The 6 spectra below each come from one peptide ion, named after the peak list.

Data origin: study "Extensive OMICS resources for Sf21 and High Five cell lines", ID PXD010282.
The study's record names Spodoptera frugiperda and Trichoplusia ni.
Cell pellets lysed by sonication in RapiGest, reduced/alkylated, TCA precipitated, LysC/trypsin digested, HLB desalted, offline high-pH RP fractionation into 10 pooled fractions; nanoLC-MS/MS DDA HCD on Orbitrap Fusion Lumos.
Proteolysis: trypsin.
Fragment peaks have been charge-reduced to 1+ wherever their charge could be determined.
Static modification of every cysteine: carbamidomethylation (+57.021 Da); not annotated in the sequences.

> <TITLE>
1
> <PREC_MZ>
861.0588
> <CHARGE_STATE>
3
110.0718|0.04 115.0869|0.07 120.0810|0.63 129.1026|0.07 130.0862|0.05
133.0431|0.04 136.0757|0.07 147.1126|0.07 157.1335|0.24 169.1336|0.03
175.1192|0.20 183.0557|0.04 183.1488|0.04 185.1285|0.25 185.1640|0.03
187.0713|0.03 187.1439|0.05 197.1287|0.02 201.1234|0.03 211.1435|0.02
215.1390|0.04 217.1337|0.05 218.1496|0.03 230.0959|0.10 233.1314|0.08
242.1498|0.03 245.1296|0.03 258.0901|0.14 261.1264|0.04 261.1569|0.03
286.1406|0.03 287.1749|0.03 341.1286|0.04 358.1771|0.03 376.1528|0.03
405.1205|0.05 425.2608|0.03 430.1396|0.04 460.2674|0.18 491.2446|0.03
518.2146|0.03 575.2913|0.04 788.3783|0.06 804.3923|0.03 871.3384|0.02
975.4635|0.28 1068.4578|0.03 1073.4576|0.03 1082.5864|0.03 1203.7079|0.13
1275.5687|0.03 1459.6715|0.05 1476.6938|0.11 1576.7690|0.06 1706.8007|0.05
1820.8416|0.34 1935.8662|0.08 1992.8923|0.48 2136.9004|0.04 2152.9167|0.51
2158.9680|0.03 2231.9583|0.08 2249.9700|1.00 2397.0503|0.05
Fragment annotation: y1 +R (175.1192), y3 +VW (460.2674), y4 +D (575.2913), y7 +DRE (975.4635), y11 (1476.6938), y12(2+) +V (788.3783), y13 +M (1706.8007), y14 +N (1820.8416), y15 +D (1935.8662), y16 +G (1992.8923), y17 +C (2152.9167), y18 +P (2249.9700), y19 +F (2397.0503), b2 +AL (185.1285), y8-17 (1073.4576), y11-17 (1459.6715), y17-17(2+) (1068.4578), y18-18 (2231.9583), a2 (157.1335), int. FP-28 (217.1337), int. PC-28 (230.0959), int. FP (245.1296), int. PC (258.0901), int. PCGD (430.1396), Imm-F (120.0810), Imm-C(cam) (133.0431)
Match: ALFPCGDNMVCIIDDREDVWR (99%)
Modifications: only the fixed ones; Share of listed intensity explained: 76%; Bonds covered: 13 of 20; Residues the ladder does not order: A1-L2, C11-D14, D15-E17, V19-W20

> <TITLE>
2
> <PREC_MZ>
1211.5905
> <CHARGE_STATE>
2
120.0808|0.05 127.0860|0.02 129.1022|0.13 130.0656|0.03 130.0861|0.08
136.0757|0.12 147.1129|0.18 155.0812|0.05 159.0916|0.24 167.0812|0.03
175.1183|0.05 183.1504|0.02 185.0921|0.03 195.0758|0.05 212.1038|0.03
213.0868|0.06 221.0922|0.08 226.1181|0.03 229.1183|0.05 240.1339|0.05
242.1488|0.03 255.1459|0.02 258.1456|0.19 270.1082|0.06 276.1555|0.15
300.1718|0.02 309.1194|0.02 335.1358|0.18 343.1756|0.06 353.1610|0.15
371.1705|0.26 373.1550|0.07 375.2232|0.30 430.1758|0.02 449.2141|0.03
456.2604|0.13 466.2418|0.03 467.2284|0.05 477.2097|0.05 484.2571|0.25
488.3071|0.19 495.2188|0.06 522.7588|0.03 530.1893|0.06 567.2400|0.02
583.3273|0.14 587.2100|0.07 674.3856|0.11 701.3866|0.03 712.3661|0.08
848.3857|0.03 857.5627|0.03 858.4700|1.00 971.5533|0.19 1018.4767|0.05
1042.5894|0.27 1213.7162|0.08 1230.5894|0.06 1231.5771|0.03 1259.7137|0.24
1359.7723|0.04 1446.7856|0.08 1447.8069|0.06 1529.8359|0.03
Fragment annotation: y1 +K (147.1129), y2 +E (276.1555), y3 +V (375.2232), y4 +I (488.3071), y5 +W (674.3856), y7 +PS (858.4700), y8 +L (971.5533), y9 +A (1042.5894), y12 +FGI (1359.7723), y13 +S (1446.7856), b2 +YG (221.0922), b3 +N (335.1358), y1-18 (129.1022), y1-17 (130.0861), y2-18 (258.1456), y14-64 (1529.8359), b5-17 (530.1893), b6-17 (587.2100), int. GP-28 (127.0860), int. GP (155.0812), int. PS-18 (167.0812), int. PS (185.0921), int. NP (212.1038), int. PD (213.0868), int. PGA (226.1181), int. VE (229.1183), int. GIA (242.1488), int. PDG (270.1082), int. WI (300.1718), int. PSW-18 (353.1610), int. PSW (371.1705), int. PGAM[Oxidation] (373.1550), int. LPSW (484.2571), int. PDGPGA (495.2188), int. PSWIV (583.3273), int. PSWIVE (712.3661), Imm-F (120.0808), Imm-Y (136.0757), Imm-W (159.0916)
Match: YGNPDGPGAM[Oxidation]SFGIALPSWIVEK (99%)
Modifications: oxidation on M10; Share of listed intensity explained: 80%; Bonds covered: 12 of 22; Residues the ladder does not order: Y1-G2, P4-M10, F12-I14, P17-S18

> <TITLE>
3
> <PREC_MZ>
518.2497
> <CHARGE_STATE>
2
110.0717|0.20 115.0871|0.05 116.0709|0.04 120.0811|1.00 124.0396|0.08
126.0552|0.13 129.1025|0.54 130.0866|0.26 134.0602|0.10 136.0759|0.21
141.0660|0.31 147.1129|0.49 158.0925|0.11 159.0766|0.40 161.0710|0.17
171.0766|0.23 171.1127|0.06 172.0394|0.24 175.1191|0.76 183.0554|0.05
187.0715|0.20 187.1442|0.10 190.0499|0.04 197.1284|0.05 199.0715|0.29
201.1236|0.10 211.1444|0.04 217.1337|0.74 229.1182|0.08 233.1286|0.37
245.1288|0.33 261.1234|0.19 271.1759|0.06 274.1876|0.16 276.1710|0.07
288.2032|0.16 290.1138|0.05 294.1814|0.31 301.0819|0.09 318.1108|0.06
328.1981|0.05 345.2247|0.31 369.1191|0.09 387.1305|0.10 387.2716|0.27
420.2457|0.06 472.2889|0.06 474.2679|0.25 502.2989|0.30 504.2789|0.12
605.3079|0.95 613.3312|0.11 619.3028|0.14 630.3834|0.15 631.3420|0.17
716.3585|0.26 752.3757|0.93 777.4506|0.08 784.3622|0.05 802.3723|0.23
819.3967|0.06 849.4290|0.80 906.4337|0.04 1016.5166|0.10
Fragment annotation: y1 +R (175.1191), y2 +L (288.2032), y3 +G (345.2247), y4 +E (474.2679), y5 +M (605.3079), y6 +F (752.3757), y7 +P (849.4290), b2 +GE (187.0715), y1-17 (158.0925), y2-17 (271.1759), y3-17 (328.1981), a2 (159.0766), int. GL (171.1127), int. PF-28 (217.1337), int. PF (245.1288), int. MEG (318.1108), Imm-F (120.0811)
Match: GEPFMEGLR (99%)
Modifications: none; Share of listed intensity explained: 49%; Bonds covered: 7 of 8; Residues the ladder does not order: G1-E2

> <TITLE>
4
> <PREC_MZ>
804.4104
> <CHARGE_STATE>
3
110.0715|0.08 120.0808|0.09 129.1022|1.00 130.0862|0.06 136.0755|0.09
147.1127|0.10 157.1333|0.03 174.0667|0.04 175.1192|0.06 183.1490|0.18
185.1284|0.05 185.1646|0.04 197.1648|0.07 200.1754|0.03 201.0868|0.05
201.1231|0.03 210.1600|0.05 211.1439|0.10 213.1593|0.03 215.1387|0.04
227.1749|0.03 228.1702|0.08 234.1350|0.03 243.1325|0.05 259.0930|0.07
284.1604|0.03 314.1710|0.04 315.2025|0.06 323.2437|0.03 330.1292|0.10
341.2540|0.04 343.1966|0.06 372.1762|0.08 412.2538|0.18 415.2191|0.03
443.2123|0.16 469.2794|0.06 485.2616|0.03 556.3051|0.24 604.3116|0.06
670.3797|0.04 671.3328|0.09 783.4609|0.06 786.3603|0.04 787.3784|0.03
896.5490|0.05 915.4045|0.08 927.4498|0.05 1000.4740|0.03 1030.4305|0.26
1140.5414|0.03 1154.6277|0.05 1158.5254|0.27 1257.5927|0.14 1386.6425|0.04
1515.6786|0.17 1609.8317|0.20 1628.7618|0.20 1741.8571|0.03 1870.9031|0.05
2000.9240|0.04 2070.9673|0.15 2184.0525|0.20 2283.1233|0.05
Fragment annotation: y1 +K (147.1127), y3 +PA (315.2025), y4 +P (412.2538), y5 +G (469.2794), y6 +S (556.3051), y7 +D (671.3328), y8 +D (786.3603), y9 +E (915.4045), y10 +D (1030.4305), y11 +K (1158.5254), y12 +V (1257.5927), y13 +E (1386.6425), y14 +E (1515.6786), y15 +I (1628.7618), y16 +I (1741.8571), y17 +E (1870.9031), y19 +AE (2070.9673), y20 +I (2184.0525), y21 +V (2283.1233), b2 +KV (228.1702), b3 +I (341.2540), b6 +AEE (670.3797), b7 +I (783.4609), b8 +I (896.5490), b10 +EE (1154.6277), y1-18 (129.1022), y1-17 (130.0862), y2-17 (201.1231), b2-18 (210.1600), b2-17 (211.1439), b3-18 (323.2437), a2 (200.1754), int. IA-28 (157.1333), int. IA (185.1284), int. VI-28 (185.1646), int. AE (201.0868), int. VI (213.1593), int. EI-28 (215.1387), int. II (227.1749), int. EI (243.1325), int. EE (259.0930), int. IAE (314.1710), int. AEE (330.1292), int. VKD (343.1966), int. EEI (372.1762), int. IAEE (443.2123), int. EEII (485.2616)
Match: KVIAEEIIEEVKDEDDSGPPAK (99%)
Modifications: none; Share of listed intensity explained: 81%; Bonds covered: 19 of 21; From protein: Splicing factor YJU2 (LOC118263534, A0A9R0CWE1); Residues the ladder does not order: A4-E5, P20-A21

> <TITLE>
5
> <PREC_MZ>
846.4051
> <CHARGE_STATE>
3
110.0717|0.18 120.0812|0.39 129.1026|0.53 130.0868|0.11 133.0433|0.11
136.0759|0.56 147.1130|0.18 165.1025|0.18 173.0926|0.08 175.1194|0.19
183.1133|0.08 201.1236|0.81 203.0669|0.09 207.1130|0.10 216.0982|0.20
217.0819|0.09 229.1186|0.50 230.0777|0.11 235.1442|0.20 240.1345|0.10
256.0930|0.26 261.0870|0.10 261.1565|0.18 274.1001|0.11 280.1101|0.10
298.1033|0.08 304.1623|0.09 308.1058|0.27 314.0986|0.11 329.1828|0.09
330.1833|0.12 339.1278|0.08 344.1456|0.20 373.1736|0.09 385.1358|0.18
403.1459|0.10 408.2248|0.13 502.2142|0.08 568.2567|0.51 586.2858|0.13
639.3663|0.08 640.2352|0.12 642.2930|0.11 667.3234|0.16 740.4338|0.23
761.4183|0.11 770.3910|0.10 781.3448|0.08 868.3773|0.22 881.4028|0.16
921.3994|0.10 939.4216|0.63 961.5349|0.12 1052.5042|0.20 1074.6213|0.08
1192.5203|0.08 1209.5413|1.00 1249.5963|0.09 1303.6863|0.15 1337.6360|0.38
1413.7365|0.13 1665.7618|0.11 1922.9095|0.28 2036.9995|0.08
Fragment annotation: y1 +K (147.1130), y2 +N (261.1565), y3 +F (408.2248), y4 +C (568.2567), y5 +V (667.3234), y10 (1209.5413), y11 +K (1337.6360), y14 +DNV (1665.7618), y17 +GSL (1922.9095), b2 +VE (229.1186), b3 +D (344.1456), b5 +SA (502.2142), y1-18 (129.1026), y1-17 (130.0868), y10-17 (1192.5203), a2 (201.1236), int. DS (203.0669), int. DN (230.0777), int. CF-28 (280.1101), int. CF (308.1058), int. SALG (329.1828), int. GSLD (373.1736), int. EDSA (403.1459), int. PGDCIV (642.2930), Imm-F (120.0812), Imm-C(cam) (133.0433)
Match: VEDSALGSLDNVKPGDCIVCFNK (99%)
Modifications: only the fixed ones; Share of listed intensity explained: 53%; Bonds covered: 12 of 22; Residues the ladder does not order: V1-E2, S4-A5, G7-L9, D10-V12, P14-I18

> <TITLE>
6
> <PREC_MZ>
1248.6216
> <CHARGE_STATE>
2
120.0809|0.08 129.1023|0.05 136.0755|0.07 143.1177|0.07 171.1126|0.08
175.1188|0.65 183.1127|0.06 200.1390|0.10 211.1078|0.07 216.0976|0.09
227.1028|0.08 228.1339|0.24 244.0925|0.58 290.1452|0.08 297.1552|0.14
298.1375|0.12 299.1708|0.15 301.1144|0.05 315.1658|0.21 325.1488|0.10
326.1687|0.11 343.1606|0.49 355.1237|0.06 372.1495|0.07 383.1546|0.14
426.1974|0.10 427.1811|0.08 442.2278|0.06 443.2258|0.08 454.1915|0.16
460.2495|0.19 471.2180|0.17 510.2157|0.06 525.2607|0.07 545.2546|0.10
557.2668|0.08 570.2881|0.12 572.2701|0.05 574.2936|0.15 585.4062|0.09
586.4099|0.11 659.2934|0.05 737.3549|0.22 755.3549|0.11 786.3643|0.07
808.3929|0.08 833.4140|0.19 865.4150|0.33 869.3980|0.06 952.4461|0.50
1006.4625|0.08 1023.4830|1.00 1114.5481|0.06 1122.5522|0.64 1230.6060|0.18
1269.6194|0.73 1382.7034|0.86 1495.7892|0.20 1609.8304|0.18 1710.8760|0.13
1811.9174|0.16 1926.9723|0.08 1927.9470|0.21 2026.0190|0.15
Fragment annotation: y1 +R (175.1188), y2 +D (290.1452), y4 +GL (460.2495), y5 +N (574.2936), y6 +Y (737.3549), y7 +A (808.3929), y8 +G (865.4150), y9 +S (952.4461), y10 +A (1023.4830), y11 +V (1122.5522), y12 +F (1269.6194), y13 +L (1382.7034), y14 +I (1495.7892), y15 +N (1609.8304), y16 +T (1710.8760), y17 +T (1811.9174), y19 +VD (2026.0190), b3 +GDA (244.0925), b4 +V (343.1606), b5 +Q (471.2180), b6 +V (570.2881), b8 +DT (786.3643), y4-17 (443.2258), y5-17 (557.2668), y10-17 (1006.4625), b4-18 (325.1488), b5-17 (454.1915), b9-18 (869.3980), a3 (216.0976), a4 (315.1658), int. AV-28 (143.1177), int. AV (171.1126), int. VQ-28 (200.1390), int. VQ (228.1339), int. AVQ (299.1708), int. VQVD (442.2278), Imm-F (120.0809), Imm-Y (136.0755)
Match: GDAVQVDTTNILFVASGAYNGLDR (99%)
Modifications: none; Share of listed intensity explained: 79%; Bonds covered: 20 of 23; Residues the ladder does not order: G1-A3, G21-L22